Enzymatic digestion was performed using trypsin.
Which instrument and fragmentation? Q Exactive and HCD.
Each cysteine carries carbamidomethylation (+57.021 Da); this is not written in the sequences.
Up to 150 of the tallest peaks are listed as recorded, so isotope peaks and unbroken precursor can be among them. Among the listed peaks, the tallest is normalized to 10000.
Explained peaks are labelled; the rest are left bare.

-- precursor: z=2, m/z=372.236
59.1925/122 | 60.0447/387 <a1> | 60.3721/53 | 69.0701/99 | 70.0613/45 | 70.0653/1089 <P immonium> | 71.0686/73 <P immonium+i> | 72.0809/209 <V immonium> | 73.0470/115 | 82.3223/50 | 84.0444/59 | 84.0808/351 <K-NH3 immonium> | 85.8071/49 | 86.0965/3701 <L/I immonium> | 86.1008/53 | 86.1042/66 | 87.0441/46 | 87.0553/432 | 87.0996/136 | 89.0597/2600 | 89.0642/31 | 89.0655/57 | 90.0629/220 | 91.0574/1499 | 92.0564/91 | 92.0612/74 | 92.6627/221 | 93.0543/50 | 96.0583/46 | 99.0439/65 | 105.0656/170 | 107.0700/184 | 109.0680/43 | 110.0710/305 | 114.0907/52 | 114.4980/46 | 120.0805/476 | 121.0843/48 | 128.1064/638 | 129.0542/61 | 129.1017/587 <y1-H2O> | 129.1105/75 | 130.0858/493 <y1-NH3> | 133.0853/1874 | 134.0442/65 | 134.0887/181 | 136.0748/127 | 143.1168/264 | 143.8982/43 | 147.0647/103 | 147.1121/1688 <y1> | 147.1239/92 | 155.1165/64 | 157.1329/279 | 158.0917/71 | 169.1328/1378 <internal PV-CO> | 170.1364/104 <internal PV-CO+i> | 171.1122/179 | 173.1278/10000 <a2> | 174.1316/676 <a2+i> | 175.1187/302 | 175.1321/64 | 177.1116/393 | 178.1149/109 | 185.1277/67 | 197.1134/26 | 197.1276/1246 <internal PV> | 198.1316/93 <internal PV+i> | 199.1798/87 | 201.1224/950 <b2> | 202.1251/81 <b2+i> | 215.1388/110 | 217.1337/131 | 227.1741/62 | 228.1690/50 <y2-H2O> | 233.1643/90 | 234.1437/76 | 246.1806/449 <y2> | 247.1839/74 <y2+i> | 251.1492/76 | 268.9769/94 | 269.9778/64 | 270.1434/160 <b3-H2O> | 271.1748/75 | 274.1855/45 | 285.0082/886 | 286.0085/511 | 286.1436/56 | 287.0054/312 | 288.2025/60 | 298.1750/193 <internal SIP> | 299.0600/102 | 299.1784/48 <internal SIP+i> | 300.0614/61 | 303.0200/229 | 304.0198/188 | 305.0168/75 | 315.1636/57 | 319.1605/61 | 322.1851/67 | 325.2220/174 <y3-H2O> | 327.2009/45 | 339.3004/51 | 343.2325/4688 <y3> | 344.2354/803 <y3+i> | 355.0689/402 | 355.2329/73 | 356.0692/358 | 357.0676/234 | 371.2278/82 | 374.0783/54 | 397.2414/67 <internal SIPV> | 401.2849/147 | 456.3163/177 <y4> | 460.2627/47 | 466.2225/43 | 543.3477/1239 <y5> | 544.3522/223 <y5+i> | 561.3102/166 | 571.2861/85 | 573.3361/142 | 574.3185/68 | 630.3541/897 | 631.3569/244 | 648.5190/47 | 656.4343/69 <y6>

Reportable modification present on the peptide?
No modification to report.

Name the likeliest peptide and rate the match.
SISIPVK [confident]

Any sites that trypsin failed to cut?
No missed sites.

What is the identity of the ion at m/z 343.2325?
The signal at m/z 343.2325 corresponds to y3, namely the last 3 residues (PVK), charge 1+.